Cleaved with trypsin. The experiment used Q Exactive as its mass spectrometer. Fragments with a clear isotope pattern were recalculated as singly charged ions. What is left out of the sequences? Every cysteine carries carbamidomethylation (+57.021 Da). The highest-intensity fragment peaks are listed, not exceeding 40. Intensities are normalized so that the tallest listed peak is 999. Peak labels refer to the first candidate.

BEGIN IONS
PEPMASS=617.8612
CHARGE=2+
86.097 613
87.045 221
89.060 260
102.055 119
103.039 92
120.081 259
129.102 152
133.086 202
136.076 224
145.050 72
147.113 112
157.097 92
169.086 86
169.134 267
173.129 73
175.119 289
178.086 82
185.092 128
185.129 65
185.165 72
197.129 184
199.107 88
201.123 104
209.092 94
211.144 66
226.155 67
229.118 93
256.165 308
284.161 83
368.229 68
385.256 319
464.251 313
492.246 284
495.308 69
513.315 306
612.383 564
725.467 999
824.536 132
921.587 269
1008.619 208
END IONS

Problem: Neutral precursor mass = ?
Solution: Neutral mass = 2 × (m/z − 1.00728) = 1233.708 Da.

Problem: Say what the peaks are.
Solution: y1 at 175.119, y3 at 385.256, y4 at 513.315, y5 at 612.383, y6 at 725.467, y7 at 824.536, y8 at 921.587, y9 at 1008.619, y3-17 at 368.229, y4-18 at 495.308, b2-18 at 209.092, b5-18 at 492.246, a1 at 102.055, a2 at 199.107, internal-PS-28 at 157.097, internal-PV-28 at 169.134, internal-PS at 185.092, internal-PV at 197.129, internal-PL at 211.144, internal-SPV at 284.161, immonium L/I at 86.097

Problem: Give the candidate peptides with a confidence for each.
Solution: EPSPVLVQPLR [high]

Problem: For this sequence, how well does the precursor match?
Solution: The deviation from the calculated m/z of 617.8613 is -0.2 ppm.

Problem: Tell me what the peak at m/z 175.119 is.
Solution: The ion y1 gives the peak at m/z 175.119; it corresponds to the last residue (R), charge 1+.